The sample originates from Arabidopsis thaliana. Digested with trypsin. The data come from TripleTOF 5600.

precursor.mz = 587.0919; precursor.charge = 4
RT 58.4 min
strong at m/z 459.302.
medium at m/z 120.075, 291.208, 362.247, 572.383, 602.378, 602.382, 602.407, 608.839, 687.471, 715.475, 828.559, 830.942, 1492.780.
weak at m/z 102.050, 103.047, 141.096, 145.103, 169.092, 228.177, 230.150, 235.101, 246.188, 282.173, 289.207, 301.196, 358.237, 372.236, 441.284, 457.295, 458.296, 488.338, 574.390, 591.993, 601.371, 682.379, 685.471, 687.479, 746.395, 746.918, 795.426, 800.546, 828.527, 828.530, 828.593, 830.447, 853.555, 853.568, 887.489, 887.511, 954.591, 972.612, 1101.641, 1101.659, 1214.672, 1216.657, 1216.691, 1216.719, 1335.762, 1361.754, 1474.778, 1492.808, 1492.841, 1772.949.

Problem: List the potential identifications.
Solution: [+144.1021]-K[+144.1021]ANLLSGEDFEPALIPAK[+144.1021]
ID confidence: confident, 99%

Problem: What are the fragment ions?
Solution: b4^2 (358.237) | y2 (362.247) | b6^2 (458.296) | y3 (459.302) | b2 (488.338) | y4 (572.383) | a3 (574.390) | b3 (602.382) | b9^2 (608.839) | b10^2 (682.379) | y5 (685.471) | a4 (687.471) | b4 (715.475) | b12^2 (795.426) | b5 (828.559) | b13^2 (830.942) | y7 (853.568) | b14^2 (887.489) | b7-H2O (954.591) | b7 (972.612) | b8 (1101.659) | b9 (1216.691) | b11-H2O (1474.778) | b11 (1492.780)

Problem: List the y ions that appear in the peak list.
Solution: y2, y3, y4, y5 and y7.

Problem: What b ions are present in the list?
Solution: b2, b3, b4, b5, b6, b7, b8, b9, b10, b11, b12, b13 and b14.

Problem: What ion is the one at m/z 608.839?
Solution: For m/z 608.839, the assignment is b9^2: the first 9 residues (KANLLSGED), charge 2+.

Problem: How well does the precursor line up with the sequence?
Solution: We calculate m/z 587.0915, so the error is +0.7 ppm.